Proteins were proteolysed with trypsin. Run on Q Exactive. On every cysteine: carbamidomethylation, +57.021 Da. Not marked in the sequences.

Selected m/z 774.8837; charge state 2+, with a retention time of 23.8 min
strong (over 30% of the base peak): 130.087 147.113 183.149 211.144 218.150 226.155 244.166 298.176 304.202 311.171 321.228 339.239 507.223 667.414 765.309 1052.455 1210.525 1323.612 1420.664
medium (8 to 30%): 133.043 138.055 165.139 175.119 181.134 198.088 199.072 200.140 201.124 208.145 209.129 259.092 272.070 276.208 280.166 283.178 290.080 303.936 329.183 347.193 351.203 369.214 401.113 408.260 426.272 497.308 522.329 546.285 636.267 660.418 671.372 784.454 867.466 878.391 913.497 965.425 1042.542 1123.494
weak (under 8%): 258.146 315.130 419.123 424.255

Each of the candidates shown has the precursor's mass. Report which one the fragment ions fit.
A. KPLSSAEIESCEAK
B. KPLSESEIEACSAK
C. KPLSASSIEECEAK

The answer is KPLSASSIEECEAK, option C. A count of matched b and y ions gives 13 for A, 9 for B and 21 for C.

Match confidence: high
Ion assignments: 130.087 y1-NH3+, 133.043 Imm-C(cam), 147.113 y1+, 183.149 internal PL-CO, 200.140 y2-H2O+, 201.124 y2-NH3+, 208.145 b2-H2O+, 209.129 b2-NH3+, 211.144 internal PL, 218.150 y2+, 226.155 b2+, 259.092 internal EE, 272.070 internal EC-H2O, 280.166 internal PLS-H2O, 290.080 internal EC, 298.176 internal PLS, 321.228 b3-H2O+, 329.183 y3-H2O+, 339.239 b3+, 347.193 y3+, 369.214 internal PLSA, 401.113 internal EEC-H2O, 408.260 b4-H2O+, 419.123 internal EEC, 426.272 b4+, 497.308 b5+, 507.223 y4+, 636.267 y5+, 671.372 b7+, 765.309 y6+, 784.454 b8+, 878.391 y7+, 913.497 b9+, 965.425 y8+, 1042.542 b10+, 1052.455 y9+, 1123.494 y10+, 1210.525 y11+, 1323.612 y12+, 1420.664 y13+